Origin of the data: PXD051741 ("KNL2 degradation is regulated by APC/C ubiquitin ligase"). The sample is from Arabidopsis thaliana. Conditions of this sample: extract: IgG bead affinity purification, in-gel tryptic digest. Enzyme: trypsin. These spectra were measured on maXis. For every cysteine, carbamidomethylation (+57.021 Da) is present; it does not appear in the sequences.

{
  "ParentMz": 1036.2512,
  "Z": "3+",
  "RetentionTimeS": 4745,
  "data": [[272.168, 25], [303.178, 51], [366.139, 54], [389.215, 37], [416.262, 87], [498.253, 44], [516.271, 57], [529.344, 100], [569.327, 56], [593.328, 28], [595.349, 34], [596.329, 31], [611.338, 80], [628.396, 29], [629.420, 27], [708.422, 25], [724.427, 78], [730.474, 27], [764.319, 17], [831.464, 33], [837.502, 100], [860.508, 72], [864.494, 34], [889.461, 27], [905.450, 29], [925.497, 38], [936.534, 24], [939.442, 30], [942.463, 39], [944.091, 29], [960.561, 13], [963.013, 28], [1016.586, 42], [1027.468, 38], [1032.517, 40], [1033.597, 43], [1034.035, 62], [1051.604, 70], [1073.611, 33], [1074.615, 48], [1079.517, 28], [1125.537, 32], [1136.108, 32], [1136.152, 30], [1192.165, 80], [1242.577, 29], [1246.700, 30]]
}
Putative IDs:
1. [Acetyl]-VQDLLLLDVTPLSLGLETAGGVMTVLIQR (40%)
2. anything else (60%)
Measured neutral mass: 3105.732 Da
Interpreted peaks: 303.18 [y2]; 416.26 [y3]; 498.25 [b4]; 529.34 [y4]; 593.33 [b5-H2O]; 611.34 [b5]; 724.43 [b6]; 837.50 [b7]; 860.51 [y7]; 1016.59 [y9]; 1033.60 [b9-H2O]; 1051.60 [b9]; 1073.61 [y10]; 1192.17 [y23++]